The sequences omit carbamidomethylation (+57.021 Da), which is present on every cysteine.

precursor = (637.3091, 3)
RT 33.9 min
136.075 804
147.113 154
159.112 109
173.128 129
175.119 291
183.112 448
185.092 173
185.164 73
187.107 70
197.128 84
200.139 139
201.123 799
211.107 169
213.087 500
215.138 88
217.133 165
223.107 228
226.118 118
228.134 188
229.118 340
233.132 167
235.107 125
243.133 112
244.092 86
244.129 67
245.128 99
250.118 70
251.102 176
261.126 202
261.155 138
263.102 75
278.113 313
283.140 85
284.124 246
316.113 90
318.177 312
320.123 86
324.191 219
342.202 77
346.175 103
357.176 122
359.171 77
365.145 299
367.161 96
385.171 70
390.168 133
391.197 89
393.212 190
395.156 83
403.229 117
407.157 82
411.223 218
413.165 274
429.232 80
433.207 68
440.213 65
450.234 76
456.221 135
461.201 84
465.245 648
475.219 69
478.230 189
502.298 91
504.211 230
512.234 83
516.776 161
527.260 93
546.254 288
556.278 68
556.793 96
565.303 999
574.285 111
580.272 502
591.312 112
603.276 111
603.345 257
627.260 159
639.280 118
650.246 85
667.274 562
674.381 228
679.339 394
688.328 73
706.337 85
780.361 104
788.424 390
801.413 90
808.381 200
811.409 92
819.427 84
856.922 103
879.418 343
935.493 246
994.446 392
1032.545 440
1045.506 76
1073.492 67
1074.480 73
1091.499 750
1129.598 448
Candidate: EVLSYNLPDAEVDFGNK
Match confidence: 99%
Calculated monoisotopic mass: 1908.9105 Da | Precursor error: -2.6 ppm | Bonds covered: 14 of 16 | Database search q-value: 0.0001 | Source protein: Succinyl-diaminopimelate desuccinylase (COPRO5265_1515, B5Y693) | Location: 336-352 | Observed mass: 1908.905 Da | Order not fixed by the main ion series: E1-V2, Y5-N6
Peak identities:
ion	m/z
y1	147.113
y2	261.155
y3	318.177
y4	465.245
y5	580.272
y6	679.339
y7	808.381
y8	879.418
y8^2	440.213
y9	994.446
y10	1091.499
y10^2	546.254
b2	229.118
b3	342.202
b4	429.232
b6	706.337
b7	819.427
y2-NH3	244.129
y10-H2O	1073.492
y10-NH3	1074.480
b2-H2O	211.107
b3-H2O	324.191
b4-H2O	411.223
b5-H2O	574.285
b6-H2O	688.328
b7-H2O	801.413
a2	201.123
internal-PDA	284.124
internal-DAE	316.113
internal-DFG	320.123
internal-SYN	365.145
internal-YNL	391.197
internal-PDAE	413.165
internal-LSYN	478.230
internal-PDAEV	512.234
internal-PDAEVD	627.260
imm(Y)	136.075

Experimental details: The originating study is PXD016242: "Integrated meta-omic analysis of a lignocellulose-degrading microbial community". The sample: organism: SEM1b microbial consortium (Ruminiclostridium thermocellum, Coprothermobacter proteolyticus, Methanothermobacter thermautotrophicus and others); material: cells from culture; medium: spruce cellulose medium; time: 18 h. The protein sample was treated with trypsin for digestion. Peptides were fragmented with HCD and the spectra were recorded on Q Exactive.